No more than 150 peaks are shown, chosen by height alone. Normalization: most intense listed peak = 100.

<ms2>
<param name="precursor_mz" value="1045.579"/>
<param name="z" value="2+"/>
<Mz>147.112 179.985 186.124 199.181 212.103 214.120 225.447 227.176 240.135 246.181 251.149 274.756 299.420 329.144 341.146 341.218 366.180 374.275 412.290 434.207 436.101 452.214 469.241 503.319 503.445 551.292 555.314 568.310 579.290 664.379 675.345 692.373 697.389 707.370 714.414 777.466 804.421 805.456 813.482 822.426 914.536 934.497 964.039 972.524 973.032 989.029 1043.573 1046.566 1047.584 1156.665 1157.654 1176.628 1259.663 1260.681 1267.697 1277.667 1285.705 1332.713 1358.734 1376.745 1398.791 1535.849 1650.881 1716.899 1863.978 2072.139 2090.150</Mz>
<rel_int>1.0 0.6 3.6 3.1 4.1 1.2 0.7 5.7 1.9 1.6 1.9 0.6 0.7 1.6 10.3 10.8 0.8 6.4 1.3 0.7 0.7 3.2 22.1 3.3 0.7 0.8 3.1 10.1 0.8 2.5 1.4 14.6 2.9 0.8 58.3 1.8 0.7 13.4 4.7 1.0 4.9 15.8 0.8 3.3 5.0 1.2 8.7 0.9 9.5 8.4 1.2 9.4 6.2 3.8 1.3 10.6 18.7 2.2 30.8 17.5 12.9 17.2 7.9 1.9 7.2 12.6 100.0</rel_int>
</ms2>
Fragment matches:
y1 147.112
NV-28 internal 186.124
a2 199.181
PN internal 212.103
NV internal 214.120
b2 227.176
y2 246.181
HL internal 251.149
NVD internal 329.144
PNE internal 341.146
b3 341.218
DHL internal 366.180
y3 374.275
PNEK internal 469.241
y4 503.319
b5 555.314
PNEKV internal 568.310
a6 664.379
b6-17 675.345
b6 692.373
y6-17 697.389
y6 714.414
a7 777.466
b7 805.456
y7 813.482
y8 914.536
b8 934.497
b17(2+) 972.524
b17(2+) M+1 973.032
y17(2+) 989.029
y9 1043.573
b9 1047.584
y10 1156.665
b10 1176.628
b11-18 1259.663
y11-18 1267.697
b11 1277.667
y11 1285.705
b12-18 1358.734
b12 1376.745
y12 1398.791
y13 1535.849
y14 1650.881
b15 1716.899
y16 1863.978
parent 2090.150
Proposed peptide: ILNVDHLEIETVPNEKVK (confidence 99%)
Modified residues: none
Molecular formula: C93H156N24O30
Calculated monoisotopic mass: 2089.1419 Da
Intensity explained: 93%
Precursor neutral mass: 2089.143 Da

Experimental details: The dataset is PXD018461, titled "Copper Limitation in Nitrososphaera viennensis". The sample under study is from Nitrososphaera viennensis EN76. Recorded for this sample: strain: EN76; material: cells; treatment: copper limitation (TETA chelator); time: 13 days; extract: TRIzol protein extract. Digestion of the proteins employed trypsin. For these measurements the instrument was Q Exactive Plus. The software merged each recognised isotope cluster into one peak at charge 1.